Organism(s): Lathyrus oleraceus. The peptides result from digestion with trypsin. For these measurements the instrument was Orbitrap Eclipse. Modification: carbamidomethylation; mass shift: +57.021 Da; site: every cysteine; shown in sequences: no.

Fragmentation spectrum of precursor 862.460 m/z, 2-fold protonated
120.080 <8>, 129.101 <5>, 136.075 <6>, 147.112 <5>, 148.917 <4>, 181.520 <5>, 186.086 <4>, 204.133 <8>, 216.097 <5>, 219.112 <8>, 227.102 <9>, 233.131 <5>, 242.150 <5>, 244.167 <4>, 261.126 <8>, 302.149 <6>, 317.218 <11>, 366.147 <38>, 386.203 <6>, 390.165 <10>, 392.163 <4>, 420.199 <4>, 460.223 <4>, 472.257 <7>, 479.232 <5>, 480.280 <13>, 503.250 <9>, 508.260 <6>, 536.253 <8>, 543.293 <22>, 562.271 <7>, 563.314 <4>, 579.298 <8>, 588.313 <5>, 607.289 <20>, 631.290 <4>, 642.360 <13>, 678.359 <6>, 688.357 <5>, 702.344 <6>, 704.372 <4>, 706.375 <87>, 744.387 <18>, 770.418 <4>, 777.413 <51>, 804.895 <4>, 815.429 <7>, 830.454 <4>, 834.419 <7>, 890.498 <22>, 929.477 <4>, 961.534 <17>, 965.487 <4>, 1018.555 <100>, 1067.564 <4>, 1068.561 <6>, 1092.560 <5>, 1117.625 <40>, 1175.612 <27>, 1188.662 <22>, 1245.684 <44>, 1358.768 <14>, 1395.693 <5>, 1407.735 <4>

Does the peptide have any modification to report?
Yes, record oxidation on M3.

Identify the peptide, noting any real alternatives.
FAM(+15.99)LGAVGAIAPEYLGK (near certain)

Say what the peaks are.
- 120.08: imm F
- 129.10: y1-H2O
- 136.08: imm Y
- 147.11: y1
- 204.13: y2
- 219.11: b2
- 227.10: int(PE)
- 233.13: int(M(+15.99)L-CO)
- 242.15: int(LGA)
- 261.13: int(M(+15.99)L)
- 302.15: b3-CH4SO
- 317.22: y3
- 366.15: b3
- 390.17: int(PEY)
- 472.26: b5-CH4SO
- 479.23: b4
- 480.28: y4
- 503.25: int(PEYL)
- 508.26: a5
- 536.25: b5
- 543.29: b6-CH4SO
- 579.30: a6
- 607.29: b6
- 642.36: b7-CH4SO
- 706.38: y6
- 770.42: b9-CH4SO
- 777.41: y7
- 830.45: parent-CH4SO++
- 834.42: b9
- 890.50: y8
- 961.53: y9
- 1117.63: y11
- 1188.66: y12
- 1245.68: y13
- 1358.77: y14
Probably mixed in: NTLGYPIECLVGYPK/2 at m/z 862.44, with b2 216.10, y2 244.17, b4 386.20, y5 563.31, y10 1175.61, y12 1395.69